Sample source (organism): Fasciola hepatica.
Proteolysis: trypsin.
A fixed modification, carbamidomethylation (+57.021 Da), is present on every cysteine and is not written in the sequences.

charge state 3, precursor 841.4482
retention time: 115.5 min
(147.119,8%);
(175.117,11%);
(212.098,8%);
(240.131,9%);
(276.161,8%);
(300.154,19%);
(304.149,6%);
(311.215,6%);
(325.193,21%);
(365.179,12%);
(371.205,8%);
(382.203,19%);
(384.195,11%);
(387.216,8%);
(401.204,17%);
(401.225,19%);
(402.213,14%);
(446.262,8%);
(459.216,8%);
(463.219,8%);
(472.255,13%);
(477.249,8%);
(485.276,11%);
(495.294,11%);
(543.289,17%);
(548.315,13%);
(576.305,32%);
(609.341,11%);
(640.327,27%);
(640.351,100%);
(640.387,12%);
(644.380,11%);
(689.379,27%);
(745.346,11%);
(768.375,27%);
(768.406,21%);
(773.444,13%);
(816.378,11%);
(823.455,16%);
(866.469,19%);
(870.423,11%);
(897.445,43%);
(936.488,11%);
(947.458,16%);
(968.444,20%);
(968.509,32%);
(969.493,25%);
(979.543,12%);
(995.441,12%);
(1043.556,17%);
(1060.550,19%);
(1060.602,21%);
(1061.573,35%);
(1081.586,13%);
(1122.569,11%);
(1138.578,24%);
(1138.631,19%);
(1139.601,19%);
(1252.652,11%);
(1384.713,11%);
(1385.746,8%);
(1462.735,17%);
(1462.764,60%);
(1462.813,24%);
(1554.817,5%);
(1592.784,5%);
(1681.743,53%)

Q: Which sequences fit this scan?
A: AVEYLLSGNIPNIGIAEQPAAPER (confident)

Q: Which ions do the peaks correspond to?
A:
- 175.117: y1
- 300.154: b3
- 384.195: y3-NH3
- 463.219: b4
- 472.255: y4
- 495.294: int(PNIGI)
- 543.289: y5
- 576.305: b5
- 640.351: y6
- 689.379: b6
- 768.406: y7
- 897.445: y8
- 1043.556: b10-NH3
- 1060.550: b10
- 1138.578: y11
- 1139.601: b11-H2O
- 1462.764: y14

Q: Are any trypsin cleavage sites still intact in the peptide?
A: No.